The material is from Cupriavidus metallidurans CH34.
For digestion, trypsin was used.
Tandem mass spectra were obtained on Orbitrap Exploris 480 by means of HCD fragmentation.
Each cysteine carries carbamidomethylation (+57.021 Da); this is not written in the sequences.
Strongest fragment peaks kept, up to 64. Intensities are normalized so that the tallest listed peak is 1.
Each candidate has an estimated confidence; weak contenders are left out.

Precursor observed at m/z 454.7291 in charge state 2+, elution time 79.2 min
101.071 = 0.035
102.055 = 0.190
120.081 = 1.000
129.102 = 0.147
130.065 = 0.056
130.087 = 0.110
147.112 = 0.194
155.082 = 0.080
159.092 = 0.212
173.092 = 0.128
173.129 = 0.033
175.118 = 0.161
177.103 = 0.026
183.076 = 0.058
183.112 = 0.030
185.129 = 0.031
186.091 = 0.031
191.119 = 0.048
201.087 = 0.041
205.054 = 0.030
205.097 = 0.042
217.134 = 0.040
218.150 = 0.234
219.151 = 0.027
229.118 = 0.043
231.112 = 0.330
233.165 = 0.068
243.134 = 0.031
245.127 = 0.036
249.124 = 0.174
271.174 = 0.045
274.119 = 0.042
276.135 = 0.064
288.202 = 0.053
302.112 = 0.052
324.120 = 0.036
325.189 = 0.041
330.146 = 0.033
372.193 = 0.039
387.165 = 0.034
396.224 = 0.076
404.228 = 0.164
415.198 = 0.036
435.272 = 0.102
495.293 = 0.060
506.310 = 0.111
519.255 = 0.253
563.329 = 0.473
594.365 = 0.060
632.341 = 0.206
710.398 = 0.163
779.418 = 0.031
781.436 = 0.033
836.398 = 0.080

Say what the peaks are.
{"120.081": "F immonium", "519.255": "y4", "218.150": "y2", "159.092": "W immonium", "632.341": "y5", "147.112": "y1", "102.055": "a1", "249.124": "a2", "404.228": "y3", "129.102": "y1-H2O", "130.087": "y1-NH3", "302.112": "int. DW", "229.118": "int. LD", "274.119": "int. DW-CO", "372.193": "b3-H2O", "415.198": "int. LDW", "779.418": "y6"}

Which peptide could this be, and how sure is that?
1. EFLDWAK (confidence 99%)

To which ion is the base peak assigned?
m/z 120.081 is F immonium: the immonium ion of phenylalanine.

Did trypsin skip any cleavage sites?
No.

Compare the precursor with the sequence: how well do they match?
A theoretical m/z of 454.7293 puts the error at -0.4 ppm.